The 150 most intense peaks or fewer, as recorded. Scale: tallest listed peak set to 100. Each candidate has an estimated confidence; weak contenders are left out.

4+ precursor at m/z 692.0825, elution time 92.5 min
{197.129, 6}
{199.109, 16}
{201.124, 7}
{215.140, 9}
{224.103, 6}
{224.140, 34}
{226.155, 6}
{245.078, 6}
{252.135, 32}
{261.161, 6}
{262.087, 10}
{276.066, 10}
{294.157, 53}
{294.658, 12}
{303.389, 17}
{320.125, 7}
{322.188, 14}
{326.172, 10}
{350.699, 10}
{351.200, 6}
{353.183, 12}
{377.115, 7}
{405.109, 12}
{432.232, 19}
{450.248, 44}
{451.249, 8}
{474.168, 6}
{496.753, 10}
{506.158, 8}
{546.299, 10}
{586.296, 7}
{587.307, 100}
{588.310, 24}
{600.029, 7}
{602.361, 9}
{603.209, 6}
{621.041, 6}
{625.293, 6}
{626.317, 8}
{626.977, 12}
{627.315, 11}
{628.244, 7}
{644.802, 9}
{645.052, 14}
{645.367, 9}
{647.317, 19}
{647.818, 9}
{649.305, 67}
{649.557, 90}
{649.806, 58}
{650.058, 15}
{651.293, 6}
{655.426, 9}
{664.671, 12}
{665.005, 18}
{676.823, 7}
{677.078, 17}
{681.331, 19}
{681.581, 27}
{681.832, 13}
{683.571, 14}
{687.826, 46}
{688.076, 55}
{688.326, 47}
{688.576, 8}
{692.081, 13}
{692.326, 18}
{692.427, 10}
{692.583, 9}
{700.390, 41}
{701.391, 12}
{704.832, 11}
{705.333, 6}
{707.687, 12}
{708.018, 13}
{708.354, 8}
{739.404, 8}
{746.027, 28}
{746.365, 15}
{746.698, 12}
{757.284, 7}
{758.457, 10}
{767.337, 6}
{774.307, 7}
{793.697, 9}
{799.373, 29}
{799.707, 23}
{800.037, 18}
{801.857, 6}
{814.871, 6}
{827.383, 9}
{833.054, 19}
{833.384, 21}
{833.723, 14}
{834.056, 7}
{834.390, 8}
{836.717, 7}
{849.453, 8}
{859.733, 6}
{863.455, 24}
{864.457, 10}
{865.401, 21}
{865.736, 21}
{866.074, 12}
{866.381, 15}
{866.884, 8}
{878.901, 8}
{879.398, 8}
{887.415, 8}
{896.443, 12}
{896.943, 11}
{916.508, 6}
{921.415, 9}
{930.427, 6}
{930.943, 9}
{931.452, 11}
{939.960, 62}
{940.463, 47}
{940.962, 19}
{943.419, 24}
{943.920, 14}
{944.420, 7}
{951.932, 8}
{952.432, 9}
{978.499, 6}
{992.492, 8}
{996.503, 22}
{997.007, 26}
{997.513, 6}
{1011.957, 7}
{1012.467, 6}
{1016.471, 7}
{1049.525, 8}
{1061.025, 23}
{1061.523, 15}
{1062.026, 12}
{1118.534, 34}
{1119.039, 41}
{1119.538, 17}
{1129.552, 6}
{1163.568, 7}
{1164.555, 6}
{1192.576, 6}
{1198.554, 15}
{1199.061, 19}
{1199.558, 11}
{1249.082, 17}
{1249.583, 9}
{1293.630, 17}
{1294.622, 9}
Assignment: K[+43.0058]PTC[+57.0215]DEISNIRDTAEEYLHQFR (moderate); or [+43.0058]-KPTC[+57.0215]DEISNIRDTAEEYLHQFR (very weak)
Precursor neutral mass: 2764.301 Da
Fragment annotation for the first candidate: 322.188 is y2+; 450.248 is y3+; 587.307 is y4+; 294.157 is y4++; 700.390 is y5+; 350.699 is y5++; 863.455 is y6+; 432.232 is y6++; 992.492 is y7+; 496.753 is y7++; 1192.576 is y9+; 1293.630 is y10+; 647.317 is y10++; 704.832 is y11++; 896.443 is y14++; 939.960 is y15++; 626.977 is y15+++; 996.503 is y16++; 664.671 is y16+++; 1061.025 is y17++; 707.687 is y17+++; 1118.534 is y18++; 746.027 is y18+++; 1198.554 is y19++; 799.373 is y19+++; 1249.082 is y20++; 833.054 is y20+++; 865.401 is y21+++; 649.305 is y21++++; 774.307 is b6+; 887.415 is b15++; 951.932 is b16++; 252.135 is b2-NH3+; 353.183 is b3-NH3+; 628.244 is b5-NH3+; 757.284 is b6-NH3+; 878.901 is b15-NH3++; 943.419 is b16-NH3++; 687.826 is prec-NH3++++; 692.081 is prec++++; 199.109 is int(PT); 201.124 is int(IS); 245.078 is int(DE); 262.087 is int(TC[+57.0215]); 276.066 is int(C[+57.0215]D); 377.115 is int(TC[+57.0215]D); 405.109 is int(C[+57.0215]DE); 474.168 is int(PTC[+57.0215]D); 506.158 is int(TC[+57.0215]DE); 603.209 is int(PTC[+57.0215]DE); 294.658 is y4++ isotope; 351.200 is y5++ isotope; 451.249 is y3+ isotope; 588.310 is y4+ isotope; 627.315 is y15+++ isotope; 647.818 is y10++ isotope; 649.557 is y21++++ isotope; 649.806 is y21++++ 2nd isotope; 650.058 is y21++++ 3rd isotope; 665.005 is y16+++ isotope; 688.076 is prec-NH3++++ isotope; 688.326 is prec-NH3++++ 2nd isotope; 688.576 is prec-NH3++++ 3rd isotope; 692.326 is prec++++ isotope; 692.583 is prec++++ 2nd isotope; 701.391 is y5+ isotope; 705.333 is y11++ isotope; 708.018 is y17+++ isotope; 708.354 is y17+++ 2nd isotope; 746.365 is y18+++ isotope; 746.698 is y18+++ 2nd isotope; 799.707 is y19+++ isotope; 800.037 is y19+++ 2nd isotope; 833.384 is y20+++ isotope; 833.723 is y20+++ 2nd isotope; 834.056 is y20+++ 3rd isotope; 864.457 is y6+ isotope; 865.736 is y21+++ isotope; 866.074 is y21+++ 2nd isotope; 879.398 is b15-NH3++ isotope; 896.943 is y14++ isotope; 940.463 is y15++ isotope; 940.962 is y15++ 2nd isotope; 943.920 is b16-NH3++ isotope; 944.420 is b16-NH3++ 2nd isotope; 952.432 is b16++ isotope; 997.007 is y16++ isotope; 997.513 is y16++ 2nd isotope; 1061.523 is y17++ isotope; 1062.026 is y17++ 2nd isotope; 1119.039 is y18++ isotope; 1119.538 is y18++ 2nd isotope; 1199.061 is y19++ isotope; 1199.558 is y19++ 2nd isotope; 1249.583 is y20++ isotope; 1294.622 is y10+ isotope

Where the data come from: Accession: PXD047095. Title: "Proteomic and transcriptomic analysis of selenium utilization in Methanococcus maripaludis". The sample originates from Methanococcus maripaludis. Sample details: strain: JJ (DSM 2067); genome: CP026606; material: cells; medium: McSe medium. Peptides were produced with trypsin as the protease. Instrument: Q Exactive, HCD.